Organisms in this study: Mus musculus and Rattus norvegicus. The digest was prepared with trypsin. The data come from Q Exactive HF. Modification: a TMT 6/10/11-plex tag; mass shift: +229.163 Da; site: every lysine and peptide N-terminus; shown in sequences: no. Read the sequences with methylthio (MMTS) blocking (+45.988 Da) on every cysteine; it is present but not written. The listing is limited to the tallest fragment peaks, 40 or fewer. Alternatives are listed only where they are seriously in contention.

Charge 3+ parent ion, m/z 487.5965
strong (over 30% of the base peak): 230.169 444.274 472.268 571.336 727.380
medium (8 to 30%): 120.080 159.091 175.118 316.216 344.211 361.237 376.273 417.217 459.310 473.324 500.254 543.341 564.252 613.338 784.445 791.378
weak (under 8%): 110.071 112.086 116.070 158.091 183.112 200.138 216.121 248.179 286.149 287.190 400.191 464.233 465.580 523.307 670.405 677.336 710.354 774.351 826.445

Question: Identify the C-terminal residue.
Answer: Arginine [R].

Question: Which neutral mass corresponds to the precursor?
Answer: Applying (m/z − 1.00728) × 3 yields 1459.768 Da.

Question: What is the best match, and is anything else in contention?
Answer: GGQVVNLM(ox)NQR
Match confidence: 0.99

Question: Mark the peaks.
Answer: 175.118: y1, 417.217: y3, 564.252: y4, 677.336: y5, 791.378: y6, 287.190: b1, 344.211: b2, 472.268: b3, 571.336: b4, 670.405: b5, 784.445: b6, 158.091: y1-NH3, 286.149: y2-NH3, 400.191: y3-NH3, 500.254: y4-CH4SO, 613.338: y5-CH4SO, 727.380: y6-CH4SO, 774.351: y6-NH3, 826.445: y7-CH4SO, 316.216: a2, 444.274: a3, 543.341: a4, 112.086: imm R-NH3, 230.169: tag ion

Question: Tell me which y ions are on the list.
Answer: y1, y3, y4, y5 and y6.

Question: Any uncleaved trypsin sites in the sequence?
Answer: Missed cleavages: none.

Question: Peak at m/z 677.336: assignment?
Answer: Identity of m/z 677.336: y5 - the last 5 residues (LMNQR), charge 1+.